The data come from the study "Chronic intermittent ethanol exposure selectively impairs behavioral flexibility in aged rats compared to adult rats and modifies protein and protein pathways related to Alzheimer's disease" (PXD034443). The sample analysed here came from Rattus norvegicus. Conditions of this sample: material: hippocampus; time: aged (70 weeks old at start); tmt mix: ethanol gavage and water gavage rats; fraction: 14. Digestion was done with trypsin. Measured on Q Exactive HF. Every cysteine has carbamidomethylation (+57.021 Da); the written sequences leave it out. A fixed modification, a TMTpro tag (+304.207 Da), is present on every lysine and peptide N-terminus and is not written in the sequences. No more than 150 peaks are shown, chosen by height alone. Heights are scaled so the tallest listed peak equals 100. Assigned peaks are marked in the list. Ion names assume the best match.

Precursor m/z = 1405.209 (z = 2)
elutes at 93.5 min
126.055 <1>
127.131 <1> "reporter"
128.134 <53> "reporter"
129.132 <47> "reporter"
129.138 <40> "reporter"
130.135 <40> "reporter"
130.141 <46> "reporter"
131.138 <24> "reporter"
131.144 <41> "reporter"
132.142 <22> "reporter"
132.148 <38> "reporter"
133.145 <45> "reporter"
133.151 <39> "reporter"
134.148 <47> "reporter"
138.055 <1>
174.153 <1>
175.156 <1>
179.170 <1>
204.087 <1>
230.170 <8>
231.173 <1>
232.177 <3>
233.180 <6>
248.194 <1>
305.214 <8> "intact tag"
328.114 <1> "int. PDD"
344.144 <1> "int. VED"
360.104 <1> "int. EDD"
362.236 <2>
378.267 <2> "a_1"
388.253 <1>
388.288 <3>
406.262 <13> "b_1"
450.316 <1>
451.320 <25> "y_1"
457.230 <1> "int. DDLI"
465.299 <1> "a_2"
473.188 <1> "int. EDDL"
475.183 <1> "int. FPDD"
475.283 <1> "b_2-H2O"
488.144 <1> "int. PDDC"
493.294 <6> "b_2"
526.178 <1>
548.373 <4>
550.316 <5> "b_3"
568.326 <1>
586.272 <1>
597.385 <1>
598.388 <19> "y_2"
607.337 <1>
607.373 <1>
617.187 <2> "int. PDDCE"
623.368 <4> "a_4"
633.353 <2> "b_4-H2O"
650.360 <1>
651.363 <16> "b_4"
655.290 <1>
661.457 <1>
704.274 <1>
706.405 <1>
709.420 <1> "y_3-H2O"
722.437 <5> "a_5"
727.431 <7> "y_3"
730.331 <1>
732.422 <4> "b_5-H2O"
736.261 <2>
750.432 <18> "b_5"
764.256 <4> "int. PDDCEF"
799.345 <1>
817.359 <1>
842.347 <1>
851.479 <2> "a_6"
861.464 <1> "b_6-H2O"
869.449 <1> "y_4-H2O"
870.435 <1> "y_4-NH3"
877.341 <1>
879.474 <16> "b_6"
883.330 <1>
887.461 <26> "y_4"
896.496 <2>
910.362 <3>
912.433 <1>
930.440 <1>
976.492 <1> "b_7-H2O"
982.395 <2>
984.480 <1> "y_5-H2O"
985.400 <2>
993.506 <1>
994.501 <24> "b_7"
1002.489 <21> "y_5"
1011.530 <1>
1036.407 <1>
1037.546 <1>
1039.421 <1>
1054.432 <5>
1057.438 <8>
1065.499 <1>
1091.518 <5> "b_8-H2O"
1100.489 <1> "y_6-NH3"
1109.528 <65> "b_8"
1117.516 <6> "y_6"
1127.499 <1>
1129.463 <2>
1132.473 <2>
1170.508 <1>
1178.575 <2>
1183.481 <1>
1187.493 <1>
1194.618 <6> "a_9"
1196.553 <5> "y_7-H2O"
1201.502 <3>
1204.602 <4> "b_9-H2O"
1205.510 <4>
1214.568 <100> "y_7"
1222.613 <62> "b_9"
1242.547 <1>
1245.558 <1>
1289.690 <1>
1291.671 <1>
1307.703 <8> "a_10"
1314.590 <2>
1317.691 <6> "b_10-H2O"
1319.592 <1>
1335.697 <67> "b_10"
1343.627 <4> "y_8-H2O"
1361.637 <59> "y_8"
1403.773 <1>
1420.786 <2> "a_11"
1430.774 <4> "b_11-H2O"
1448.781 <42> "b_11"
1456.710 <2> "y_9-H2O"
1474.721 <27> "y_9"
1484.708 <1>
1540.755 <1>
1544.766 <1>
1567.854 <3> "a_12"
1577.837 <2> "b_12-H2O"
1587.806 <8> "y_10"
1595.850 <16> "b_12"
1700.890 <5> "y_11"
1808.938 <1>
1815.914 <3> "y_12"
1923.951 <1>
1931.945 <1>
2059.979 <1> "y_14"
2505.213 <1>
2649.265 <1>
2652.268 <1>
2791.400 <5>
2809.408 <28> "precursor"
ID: TSGTVEDDLIIFPDDCEFK [confident, 99%]
Elemental formula: C112[13C]14H195N23[15N]4O42S
Bond coverage: 18 of 18
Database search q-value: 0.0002
Source protein: Proteasomal ubiquitin receptor ADRM1 (Adrm1, Q9JMB5)
Position in protein: 65-83
Precursor neutral mass: 2808.403 Da